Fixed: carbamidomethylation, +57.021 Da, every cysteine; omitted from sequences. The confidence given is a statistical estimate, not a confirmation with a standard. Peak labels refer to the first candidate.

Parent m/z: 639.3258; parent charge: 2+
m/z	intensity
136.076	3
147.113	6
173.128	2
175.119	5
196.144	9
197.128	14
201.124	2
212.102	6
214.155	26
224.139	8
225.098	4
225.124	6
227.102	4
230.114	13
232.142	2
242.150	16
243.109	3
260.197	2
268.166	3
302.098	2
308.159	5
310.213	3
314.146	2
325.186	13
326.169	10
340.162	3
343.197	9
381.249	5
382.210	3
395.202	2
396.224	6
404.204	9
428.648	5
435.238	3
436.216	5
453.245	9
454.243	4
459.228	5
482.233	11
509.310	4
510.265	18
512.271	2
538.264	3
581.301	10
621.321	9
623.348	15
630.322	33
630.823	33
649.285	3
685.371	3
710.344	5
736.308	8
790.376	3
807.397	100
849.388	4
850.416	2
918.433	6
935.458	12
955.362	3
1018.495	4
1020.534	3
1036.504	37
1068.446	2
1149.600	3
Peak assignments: 175.12 [y1 +R], 232.14 [y2 +G], 395.20 [y3 +Y], 482.23 [y4 +S], 581.30 [y5 +V], 710.34 [y6 +E], 807.40 [y7 +P], 404.20 [y7 2+], 935.46 [y8 +Q], 1036.50 [y9 +T], 1149.60 [y10 +L], 242.15 [b2 +QL], 343.20 [b3 +T], 790.38 [y7-NH3], 918.43 [y8-NH3], 459.23 [y8-H2O 2+], 1018.50 [y9-H2O], 224.14 [b2-H2O], 225.12 [b2-NH3], 325.19 [b3-H2O], 326.17 [b3-NH3], 453.25 [b4-H2O], 214.16 [a2], 630.32 [precursor-H2O 2+], 630.82 [precursor-NH3 2+], 212.10 [TQ-H2O internal], 227.10 [PE internal], 230.11 [TQ internal], 136.08 [imm Y]
Top hit: QLTQPEVSYGR, very strong
Modified residues: none
Chemical formula: C55H88N16O19
Calculated mass: 1276.6412 Da
Bond coverage: 10 of 10
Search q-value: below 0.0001
Order not shown by the fragments: none

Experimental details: Taxonomy: Cricetulus griseus. Cells were lysed in RIPA buffer with sonication, then digested with trypsin by semi-automated SP3. Peptides were separated by nano C18 reversed-phase LC with a 150 min gradient and analysed by Orbitrap DDA (top 20 HCD) in positive mode. Conditions of this sample: strain: CHO-K1 (monoclonal antibody producing); material: cells; medium: SFM-II; treatment: 37 °C (no shift). Digested with trypsin. Instrument used: Orbitrap Eclipse. Fragmentation used: HCD.